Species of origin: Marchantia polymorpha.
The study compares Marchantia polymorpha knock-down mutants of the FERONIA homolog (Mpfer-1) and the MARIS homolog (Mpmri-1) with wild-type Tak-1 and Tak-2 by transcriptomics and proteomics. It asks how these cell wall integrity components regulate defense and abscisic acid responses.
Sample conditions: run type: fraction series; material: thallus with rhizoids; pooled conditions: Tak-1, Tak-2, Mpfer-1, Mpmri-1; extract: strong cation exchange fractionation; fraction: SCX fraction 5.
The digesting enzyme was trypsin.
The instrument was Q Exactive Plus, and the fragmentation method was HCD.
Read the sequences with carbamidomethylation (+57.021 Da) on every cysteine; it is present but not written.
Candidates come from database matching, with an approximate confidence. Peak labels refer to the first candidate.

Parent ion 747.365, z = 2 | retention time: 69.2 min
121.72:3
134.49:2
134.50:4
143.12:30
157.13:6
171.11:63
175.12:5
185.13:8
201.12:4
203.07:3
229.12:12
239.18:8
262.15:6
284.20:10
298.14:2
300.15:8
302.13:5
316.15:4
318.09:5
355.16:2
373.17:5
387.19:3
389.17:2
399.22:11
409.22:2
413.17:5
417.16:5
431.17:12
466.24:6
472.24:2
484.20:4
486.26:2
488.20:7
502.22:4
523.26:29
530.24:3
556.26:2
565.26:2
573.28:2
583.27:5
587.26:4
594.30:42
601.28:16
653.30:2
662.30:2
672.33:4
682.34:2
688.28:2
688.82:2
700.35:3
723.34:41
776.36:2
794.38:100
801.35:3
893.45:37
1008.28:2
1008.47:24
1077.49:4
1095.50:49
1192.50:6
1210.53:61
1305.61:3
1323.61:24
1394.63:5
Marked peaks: 143.12 (a2); 157.13 (internal AL-CO); 171.11 (b2); 175.12 (y1); 185.13 (internal AL); 201.12 (internal LD-CO); 203.07 (internal DS); 229.12 (internal LD); 262.15 (y2); 284.20 (b3); 298.14 (internal LDS-H2O); 300.15 (internal ALD); 302.13 (internal SDV); 316.15 (internal LDS); 318.09 (internal DSD); 373.17 (internal SDVA); 387.19 (internal ALDS); 399.22 (b4); 409.22 (y3); 417.16 (internal DSDV); 431.17 (internal LDSD); 466.24 (y4); 486.26 (b5); 523.26 (y5); 583.27 (b6-H2O); 594.30 (y6); 601.28 (b6); 653.30 (y13-H2O++); 682.34 (b7-H2O); 688.82 (y14-H2O++); 700.35 (b7); 723.34 (y7); 776.36 (y8-H2O); 794.38 (y8); 893.45 (y9); 1008.47 (y10); 1077.49 (y11-H2O); 1095.50 (y11); 1210.53 (y12); 1305.61 (y13-H2O); 1323.61 (y13)
ID: VALDSDVAEAGGFSR
Estimated probability: 0.99
Lower-ranked matches: n/a
Molecular formula: C63H100N18O24 | Cleavages seen: 13 of 14 | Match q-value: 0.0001 | Precursor neutral mass: 1492.715 Da